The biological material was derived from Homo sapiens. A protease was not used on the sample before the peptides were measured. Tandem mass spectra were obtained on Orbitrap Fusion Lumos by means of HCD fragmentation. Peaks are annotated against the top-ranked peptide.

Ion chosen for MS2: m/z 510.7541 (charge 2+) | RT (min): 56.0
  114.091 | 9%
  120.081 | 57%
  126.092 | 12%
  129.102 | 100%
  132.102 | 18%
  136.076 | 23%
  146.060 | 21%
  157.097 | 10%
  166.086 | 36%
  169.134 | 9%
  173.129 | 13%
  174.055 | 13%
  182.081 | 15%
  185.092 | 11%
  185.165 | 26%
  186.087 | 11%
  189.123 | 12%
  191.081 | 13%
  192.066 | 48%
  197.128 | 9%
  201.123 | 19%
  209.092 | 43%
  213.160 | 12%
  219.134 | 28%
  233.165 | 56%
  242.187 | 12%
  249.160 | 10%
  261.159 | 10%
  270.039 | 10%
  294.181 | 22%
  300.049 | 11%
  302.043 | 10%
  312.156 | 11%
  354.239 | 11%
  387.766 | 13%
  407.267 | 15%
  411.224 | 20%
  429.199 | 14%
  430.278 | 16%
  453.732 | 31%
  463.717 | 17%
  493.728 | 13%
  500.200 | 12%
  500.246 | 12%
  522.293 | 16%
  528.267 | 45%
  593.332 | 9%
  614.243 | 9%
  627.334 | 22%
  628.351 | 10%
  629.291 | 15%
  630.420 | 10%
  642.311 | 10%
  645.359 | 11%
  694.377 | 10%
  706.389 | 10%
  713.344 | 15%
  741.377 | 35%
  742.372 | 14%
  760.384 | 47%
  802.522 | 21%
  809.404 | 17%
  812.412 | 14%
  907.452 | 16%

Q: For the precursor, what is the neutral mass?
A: Mass (neutral) 1019.494 Da, computed as (m/z − 1.00728) × 2.

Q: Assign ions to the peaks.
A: Imm-F 120.081 | y1 166.086 | y8++ 453.732 | y2 294.181 | y7 809.404 | y4 522.293 | y3 407.267 | y6 694.377 | b6 614.243 | y5 593.332

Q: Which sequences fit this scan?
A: NPDTADLKF
ID confidence: confident, 99%

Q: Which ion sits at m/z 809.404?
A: Ion y7 is the peak at m/z 809.404: the last 7 residues (DTADLKF), charge 1+.

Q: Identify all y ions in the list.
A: y1, y2, y3, y4, y5, y6, y7 and y8.

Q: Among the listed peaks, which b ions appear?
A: b6.